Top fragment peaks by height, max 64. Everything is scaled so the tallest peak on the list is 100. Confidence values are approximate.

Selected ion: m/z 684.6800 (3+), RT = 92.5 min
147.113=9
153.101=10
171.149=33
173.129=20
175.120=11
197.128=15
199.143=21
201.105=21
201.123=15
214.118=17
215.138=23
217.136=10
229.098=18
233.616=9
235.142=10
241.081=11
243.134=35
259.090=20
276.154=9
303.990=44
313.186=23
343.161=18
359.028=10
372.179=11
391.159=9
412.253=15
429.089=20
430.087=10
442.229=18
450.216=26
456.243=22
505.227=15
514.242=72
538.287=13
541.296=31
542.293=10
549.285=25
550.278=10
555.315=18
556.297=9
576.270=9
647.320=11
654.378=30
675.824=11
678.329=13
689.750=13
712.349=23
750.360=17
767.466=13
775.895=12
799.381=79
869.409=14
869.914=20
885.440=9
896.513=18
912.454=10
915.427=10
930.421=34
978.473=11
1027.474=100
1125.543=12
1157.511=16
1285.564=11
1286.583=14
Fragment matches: 147.113 (y1), 171.149 (a2), 199.143 (b2), 201.105 (PM-CO internal), 214.118 (VN internal), 215.138 (EI-CO internal), 229.098 (PM internal), 241.081 (EE-H2O internal), 243.134 (EI internal), 259.090 (EE internal), 276.154 (y2), 313.186 (b3), 343.161 (NVE internal), 412.253 (b4), 442.229 (VNVE internal), 450.216 (y4), 456.243 (NVEI internal), 514.242 (y9++), 541.296 (b5), 549.285 (y5), 654.378 (b6), 712.349 (y6), 767.466 (b7), 799.381 (y7), 896.513 (b8), 930.421 (y8), 1027.474 (y9), 1285.564 (y11)
Top candidate: VVNVEIIEEPMSYVSSEK - near certain, 99%
Chemical formula: C90H146N20O32S; Bond coverage: 15 of 17; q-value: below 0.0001; Species: Bos taurus

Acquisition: Organism of origin: Bos taurus. Sample details: material: hypothalamic arcuate nucleus. Digestion enzyme: trypsin. Recorded with HCD fragmentation (instrument: Q Exactive HF).